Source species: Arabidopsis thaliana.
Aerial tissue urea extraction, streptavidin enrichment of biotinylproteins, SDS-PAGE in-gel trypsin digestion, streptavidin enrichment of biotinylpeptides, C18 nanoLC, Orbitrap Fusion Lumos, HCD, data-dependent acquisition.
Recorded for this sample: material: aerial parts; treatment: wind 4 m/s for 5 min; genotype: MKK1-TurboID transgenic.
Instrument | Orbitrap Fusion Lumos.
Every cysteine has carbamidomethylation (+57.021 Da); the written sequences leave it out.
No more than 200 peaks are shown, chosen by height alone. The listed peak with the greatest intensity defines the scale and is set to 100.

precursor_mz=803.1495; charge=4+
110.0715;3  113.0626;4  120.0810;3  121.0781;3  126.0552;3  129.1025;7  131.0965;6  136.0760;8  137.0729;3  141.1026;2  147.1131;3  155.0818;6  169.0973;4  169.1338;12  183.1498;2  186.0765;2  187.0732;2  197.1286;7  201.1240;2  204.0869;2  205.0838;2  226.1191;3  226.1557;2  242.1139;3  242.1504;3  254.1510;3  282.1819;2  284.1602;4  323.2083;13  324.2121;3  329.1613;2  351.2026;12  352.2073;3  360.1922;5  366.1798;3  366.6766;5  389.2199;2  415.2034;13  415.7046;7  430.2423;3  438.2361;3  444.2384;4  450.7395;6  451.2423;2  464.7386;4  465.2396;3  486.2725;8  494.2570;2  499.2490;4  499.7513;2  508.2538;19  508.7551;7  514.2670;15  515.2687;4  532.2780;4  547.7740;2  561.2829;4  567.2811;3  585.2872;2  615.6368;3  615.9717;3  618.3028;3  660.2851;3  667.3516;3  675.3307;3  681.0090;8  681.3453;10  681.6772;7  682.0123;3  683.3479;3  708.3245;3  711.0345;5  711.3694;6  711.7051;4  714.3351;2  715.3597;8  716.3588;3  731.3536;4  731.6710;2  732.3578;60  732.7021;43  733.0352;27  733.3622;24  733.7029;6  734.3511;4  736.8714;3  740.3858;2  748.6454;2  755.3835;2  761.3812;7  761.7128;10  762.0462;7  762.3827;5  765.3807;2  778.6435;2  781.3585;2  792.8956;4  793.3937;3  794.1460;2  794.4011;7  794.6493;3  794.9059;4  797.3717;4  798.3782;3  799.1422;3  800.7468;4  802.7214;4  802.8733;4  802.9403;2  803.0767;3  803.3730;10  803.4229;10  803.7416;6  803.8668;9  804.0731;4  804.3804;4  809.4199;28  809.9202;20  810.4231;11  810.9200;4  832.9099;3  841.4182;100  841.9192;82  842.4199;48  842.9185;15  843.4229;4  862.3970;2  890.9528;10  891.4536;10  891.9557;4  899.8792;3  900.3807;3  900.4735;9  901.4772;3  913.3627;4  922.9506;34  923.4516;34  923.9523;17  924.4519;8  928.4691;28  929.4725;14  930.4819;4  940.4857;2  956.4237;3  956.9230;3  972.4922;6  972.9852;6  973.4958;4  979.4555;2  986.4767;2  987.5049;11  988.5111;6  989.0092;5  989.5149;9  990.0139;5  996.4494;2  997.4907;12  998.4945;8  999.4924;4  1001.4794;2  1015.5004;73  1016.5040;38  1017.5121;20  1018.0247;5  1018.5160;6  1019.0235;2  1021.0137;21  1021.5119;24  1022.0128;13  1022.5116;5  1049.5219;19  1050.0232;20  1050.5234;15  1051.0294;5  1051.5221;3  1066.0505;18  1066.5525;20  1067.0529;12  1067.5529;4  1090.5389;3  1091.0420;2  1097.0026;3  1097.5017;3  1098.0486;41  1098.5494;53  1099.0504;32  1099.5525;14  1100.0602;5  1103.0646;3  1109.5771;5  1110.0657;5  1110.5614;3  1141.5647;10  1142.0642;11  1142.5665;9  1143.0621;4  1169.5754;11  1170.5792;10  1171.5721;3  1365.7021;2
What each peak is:
- immonium Y, 136.08
- int(GP), 155.08
- int(PV-CO), 169.13
- int(PV), 197.13
- int(PGA), 226.12
- int(SPG), 242.11
- int(GPV), 254.15
- int(PVS), 284.16
- b7-H2O++, 329.16
- int(PGPV), 351.20
- int(PGPV) iso1, 352.21
- int(PVY), 360.19
- b8++, 366.68
- b9++, 415.20
- b9++ iso1, 415.70
- y4, 430.24
- int(PVSPG), 438.24
- b4, 444.24
- b10++, 464.74
- b10++ iso1, 465.24
- b11-H2O++, 499.25
- b11-H2O++ iso1, 499.75
- b11++, 508.25
- b11++ iso1, 508.76
- int(PGPVY), 514.27
- int(PGPVY) iso1, 515.27
- b12-H2O++, 547.77
- y5, 561.28
- b13++, 585.29
- y19+++, 615.64
- y19+++ iso1, 615.97
- b6, 618.30
- b7, 675.33
- y21+++, 681.01
- y21+++ iso1, 681.35
- y21+++ iso2, 681.68
- y21+++ iso3, 682.01
- b15++, 683.35
- b8-H2O, 714.34
- y7, 715.36
- y7 iso1, 716.36
- y16-H2O++, 755.38
- y24+++, 761.38
- y24+++ iso1, 761.71
- y24+++ iso2, 762.05
- y24+++ iso3, 762.38
- y17++, 792.90
- y17++ iso1, 793.39
- y25+++, 794.40
- y18-CH4SO++, 809.42
- y18-CH4SO++ iso1, 809.92
- y18-CH4SO++ iso2, 810.42
- y18-CH4SO++ iso3, 810.92
- b18-H2O++, 832.91
- y18++, 841.42
- y18++ iso1, 841.92
- y18++ iso2, 842.42
- y18++ iso3, 842.92
- y8, 862.40
- y19-CH4SO++, 890.95
- y19-CH4SO++ iso1, 891.45
- y19-CH4SO++ iso2, 891.96
- a10, 900.47
- a10 iso1, 901.48
- y19++, 922.95
- y19++ iso1, 923.45
- y19++ iso2, 923.95
- y19++ iso3, 924.45
- b10, 928.47
- b10 iso1, 929.47
- b10 iso2, 930.48
- y20-CH4SO++, 940.49
- y20++, 972.49
- y20++ iso1, 972.99
- y20++ iso2, 973.50
- a11, 987.50
- a11 iso1, 988.51
- y21-CH4SO++, 989.01
- y21-CH4SO++ iso1, 989.51
- y21-CH4SO++ iso2, 990.01
- b11-H2O, 997.49
- b11-H2O iso1, 998.49
- b11-H2O iso2, 999.49
- b11, 1015.50
- b11 iso1, 1016.50
- y22-CH4SO++, 1017.51
- y22-CH4SO++ iso1, 1018.02
- y22-CH4SO++ iso2, 1018.52
- y22-CH4SO++ iso3, 1019.02
- y21++, 1021.01
- y21++ iso1, 1021.51
- y21++ iso2, 1022.01
- y21++ iso3, 1022.51
- y22++, 1049.52
- y22++ iso1, 1050.02
- y22++ iso2, 1050.52
- y22++ iso3, 1051.03
- y23-CH4SO++, 1066.05
- y23-CH4SO++ iso1, 1066.55
- y23-CH4SO++ iso2, 1067.05
- y23-CH4SO++ iso3, 1067.55
- y23++, 1098.05
- y23++ iso1, 1098.55
- y23++ iso2, 1099.05
- y23++ iso3, 1099.55
- y24-CH4SO++, 1109.58
- y24-CH4SO++ iso1, 1110.07
- y24-CH4SO++ iso2, 1110.56
- y24++, 1141.56
- y24++ iso1, 1142.06
- y24++ iso2, 1142.57
- y24++ iso3, 1143.06
- b13, 1169.58
- b13 iso1, 1170.58
- b13 iso2, 1171.57
- b15, 1365.70
Match: RGMVSSGGPVSPGPVYPGGRPGAGGLM(ox)PGMPGTR (0.50); alternatively RGMVSSGGPVSPGPVYPGGRPGAGGLMPGM(ox)PGTR (0.45)
Protein: Eukaryotic translation initiation factor isoform 4G-1 (EIF(ISO)4G1, Q93ZT6)